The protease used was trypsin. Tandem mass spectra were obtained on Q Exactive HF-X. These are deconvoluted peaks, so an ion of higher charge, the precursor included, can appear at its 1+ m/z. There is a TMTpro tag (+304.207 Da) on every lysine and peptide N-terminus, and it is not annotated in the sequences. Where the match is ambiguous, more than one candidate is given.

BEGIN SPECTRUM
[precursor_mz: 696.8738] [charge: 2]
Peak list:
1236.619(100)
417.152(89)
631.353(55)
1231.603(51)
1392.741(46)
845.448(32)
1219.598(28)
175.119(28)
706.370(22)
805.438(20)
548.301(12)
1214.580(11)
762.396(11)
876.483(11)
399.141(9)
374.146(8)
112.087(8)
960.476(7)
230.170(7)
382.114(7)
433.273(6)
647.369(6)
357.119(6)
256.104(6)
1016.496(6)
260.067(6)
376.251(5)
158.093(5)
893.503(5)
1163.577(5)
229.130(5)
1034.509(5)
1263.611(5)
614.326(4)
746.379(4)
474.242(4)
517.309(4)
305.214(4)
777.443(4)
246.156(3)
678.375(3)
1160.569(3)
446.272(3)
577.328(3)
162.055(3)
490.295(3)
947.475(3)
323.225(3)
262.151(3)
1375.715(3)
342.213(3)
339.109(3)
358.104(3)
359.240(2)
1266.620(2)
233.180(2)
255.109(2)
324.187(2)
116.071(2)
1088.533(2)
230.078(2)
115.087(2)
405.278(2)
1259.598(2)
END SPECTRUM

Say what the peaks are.
112.09  imm(R-NH3)
158.09  y1-NH3
175.12  y1
229.13  y2-NH3
246.16  y2
305.21  cleaved tag
342.21  y3-NH3
359.24  y3
405.28  a1
433.27  b1
446.27  y4
517.31  y5
548.30  b2
614.33  y6-NH3
631.35  y6
647.37  b3
746.38  y7
762.40  b4
845.45  y8
947.48  b6
960.48  y9
1016.50  b7-H2O
1034.51  b7
1392.74  precursor

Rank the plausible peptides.
QDVDNASLAR (firm, 99%)

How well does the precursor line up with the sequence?
The deviation from the calculated m/z of 696.8737 is +0.1 ppm.

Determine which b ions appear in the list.
b1, b2, b3, b4, b6 and b7.

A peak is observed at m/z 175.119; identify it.
m/z 175.119 is identified as y1, representing the last residue (R), charge 1+.

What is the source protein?
Vimentin (VIM, P08670), residues 208 to 217.